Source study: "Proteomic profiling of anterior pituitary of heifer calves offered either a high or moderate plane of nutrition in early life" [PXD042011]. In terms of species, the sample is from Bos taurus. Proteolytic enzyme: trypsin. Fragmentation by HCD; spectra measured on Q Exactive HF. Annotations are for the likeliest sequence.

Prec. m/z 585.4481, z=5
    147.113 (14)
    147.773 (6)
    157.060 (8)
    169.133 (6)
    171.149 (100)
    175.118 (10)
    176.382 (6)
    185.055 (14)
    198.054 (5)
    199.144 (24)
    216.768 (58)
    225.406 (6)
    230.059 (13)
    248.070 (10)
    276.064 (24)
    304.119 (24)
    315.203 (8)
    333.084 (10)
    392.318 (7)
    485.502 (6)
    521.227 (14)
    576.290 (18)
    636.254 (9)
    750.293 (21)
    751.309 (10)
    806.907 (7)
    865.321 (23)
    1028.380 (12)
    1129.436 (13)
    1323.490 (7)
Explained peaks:
a2: 171.15
b2: 199.14
int C[Carbamidomethyl]D: 276.06
y6: 865.32
y5: 750.29
y3: 521.23
y8: 1129.44
y7: 1028.38
int C[Carbamidomethyl]DG: 333.08
y1: 175.12
int C[Carbamidomethyl]D-CO: 248.07
y4: 636.25
Possible identities:
#1 VVC[Carbamidomethyl]DGAYRPVC[Carbamidomethyl]AHDGHTYDNDC[Carbamidomethyl]WR [0.90]
PTMs: carbamidomethylation on C3, carbamidomethylation on C11 and carbamidomethylation on C22 | Mass error: +0.7 ppm | Explained intensity: 55% | From protein: Agrin (AGRN, A0A3Q1LTY7) | Position in protein: 421-444 | Measured neutral mass: 2922.204 Da | Order not shown by the fragments: C3-H16, C22-W23